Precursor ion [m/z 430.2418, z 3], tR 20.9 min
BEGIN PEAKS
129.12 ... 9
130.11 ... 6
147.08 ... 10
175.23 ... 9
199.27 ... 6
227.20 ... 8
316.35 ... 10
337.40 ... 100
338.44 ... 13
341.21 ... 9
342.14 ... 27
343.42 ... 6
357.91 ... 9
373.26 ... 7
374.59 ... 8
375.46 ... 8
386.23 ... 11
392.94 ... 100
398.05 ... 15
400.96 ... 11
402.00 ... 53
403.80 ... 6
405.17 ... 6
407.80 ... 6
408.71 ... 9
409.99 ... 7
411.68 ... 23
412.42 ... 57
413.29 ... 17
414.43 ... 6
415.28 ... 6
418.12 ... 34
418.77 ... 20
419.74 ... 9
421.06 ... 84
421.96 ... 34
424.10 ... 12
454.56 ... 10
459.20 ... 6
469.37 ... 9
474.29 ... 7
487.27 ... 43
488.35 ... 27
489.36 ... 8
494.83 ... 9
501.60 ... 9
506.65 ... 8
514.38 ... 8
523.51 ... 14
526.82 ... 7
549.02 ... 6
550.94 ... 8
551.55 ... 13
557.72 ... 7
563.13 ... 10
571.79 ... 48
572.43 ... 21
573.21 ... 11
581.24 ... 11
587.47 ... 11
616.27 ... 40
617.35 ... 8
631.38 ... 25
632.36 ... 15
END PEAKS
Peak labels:
- y1+, 147.08
- y7++, 402.00
- y9++, 523.51
- b5+, 487.27
- b11++, 571.79
- y1-H2O+, 129.12
- y6++ or b7++, 337.40
- b10++ or y9-H2O++, 514.38
- y5+ or b6+, 616.27
Interpretation: SGVKDEGKILDK, secure, 99%
Modifications: none; Monoisotopic mass: 1287.7034 Da; Precursor error: +0.1 ppm; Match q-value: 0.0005; Residues whose order the peaks leave open: S1-V3, K4-D5, E6-D11

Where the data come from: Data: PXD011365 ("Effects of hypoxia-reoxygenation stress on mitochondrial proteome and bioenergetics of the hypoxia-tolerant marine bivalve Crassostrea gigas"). Sample species: Magallana gigas. Sample conditions: material: gill mitochondria. Digestion was done with trypsin. For these spectra the fragmentation method was CID. Low-resolution MS/MS; allow 0.5 m/z on fragment masses.